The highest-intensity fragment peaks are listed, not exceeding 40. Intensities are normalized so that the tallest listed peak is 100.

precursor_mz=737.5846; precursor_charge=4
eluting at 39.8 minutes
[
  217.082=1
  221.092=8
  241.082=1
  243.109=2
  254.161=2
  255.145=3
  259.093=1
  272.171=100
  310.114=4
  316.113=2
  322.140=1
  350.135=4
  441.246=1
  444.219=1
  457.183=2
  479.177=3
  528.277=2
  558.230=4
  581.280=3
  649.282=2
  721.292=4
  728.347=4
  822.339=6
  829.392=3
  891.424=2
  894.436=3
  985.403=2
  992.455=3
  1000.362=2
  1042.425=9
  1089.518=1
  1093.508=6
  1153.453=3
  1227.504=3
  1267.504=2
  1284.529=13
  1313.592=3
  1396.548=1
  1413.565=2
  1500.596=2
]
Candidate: YGEEGLKGGPTSSEGGQGYTYTFHGDPR
Confidence in the match: 0.99
Mods: none | Molecular formula: C128H183N35O46 | Calculated monoisotopic mass: 2946.3056 Da | Mass error: +1.2 ppm | Explained intensity: 74% | Backbone bonds with an ion: 14 of 27 | Residues whose order the peaks leave open: Y1-G2, G5-L6, K7-G9, P10-T11, S12-Q17, G18-Y19, G25-D26, P27-R28
Assigned peaks: y2 = 272.171 | y4 = 444.219 | y5 = 581.280 | y6 = 728.347 | y7 = 829.392 | y8 = 992.455 | y9 = 1093.508 | y11 = 1313.592 | b2 = 221.092 | b3 = 350.135 | b4 = 479.177 | b6 = 649.282 | b9 = 891.424 | b11 = 1089.518 | y2-H2O = 254.161 | y2-NH3 = 255.145 | a3 = 322.140 | int SE = 217.082 | int EE-H2O = 241.082 | int GGQ = 243.109 | int EE = 259.093 | int HGD = 310.114 | int GEE = 316.113 | int FHGD = 457.183

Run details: Taxonomy: Schistosoma mansoni. Conditions of this sample: material: esophageal fragment; time: adult, 45 days after mouse infection. Proteins were digested with trypsin.